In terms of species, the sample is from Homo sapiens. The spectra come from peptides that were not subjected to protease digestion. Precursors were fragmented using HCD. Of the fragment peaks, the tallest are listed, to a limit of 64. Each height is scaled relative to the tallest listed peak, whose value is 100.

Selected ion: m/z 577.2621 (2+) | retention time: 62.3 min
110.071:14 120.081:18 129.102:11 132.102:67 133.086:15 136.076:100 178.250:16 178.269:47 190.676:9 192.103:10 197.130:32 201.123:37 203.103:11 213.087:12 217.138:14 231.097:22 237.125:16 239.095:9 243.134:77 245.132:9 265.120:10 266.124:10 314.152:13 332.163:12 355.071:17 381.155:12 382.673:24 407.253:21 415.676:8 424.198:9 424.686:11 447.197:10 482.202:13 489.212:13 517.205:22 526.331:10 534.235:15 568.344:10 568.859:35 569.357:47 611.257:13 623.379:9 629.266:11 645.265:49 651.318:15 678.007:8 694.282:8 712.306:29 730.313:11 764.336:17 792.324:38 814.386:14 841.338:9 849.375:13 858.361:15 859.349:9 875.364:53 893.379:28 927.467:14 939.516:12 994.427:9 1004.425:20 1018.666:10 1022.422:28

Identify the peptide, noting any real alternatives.
YTDHQFTEL
Confidence in the match: 99%

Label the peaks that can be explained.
[(132.102, "y(1)"), (265.120, "b(2)"), (517.205, "b(4)"), (645.265, "b(5)"), (893.379, "b(7)"), (447.197, "b(7)^2"), (1022.422, "b(8)"), (243.134, "y(2)-18"), (875.364, "b(7)-18"), (237.125, "a(2)"), (489.212, "a(4)"), (994.427, "a(8)"), (203.103, "int TE-28"), (213.087, "int TE-18"), (231.097, "int TE"), (266.124, "int HQ"), (381.155, "int DHQ"), (482.202, "int TDHQ"), (110.071, "imm. H"), (120.081, "imm. F"), (136.076, "imm. Y")]

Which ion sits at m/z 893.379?
m/z 893.379, ion b(7), the first 7 residues (YTDHQFT), charge 1+.

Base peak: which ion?
mz=136.076; ion=imm. Y; description=the immonium ion of tyrosine

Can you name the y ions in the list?
y1.

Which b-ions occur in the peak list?
b2, b4, b5, b7 and b8.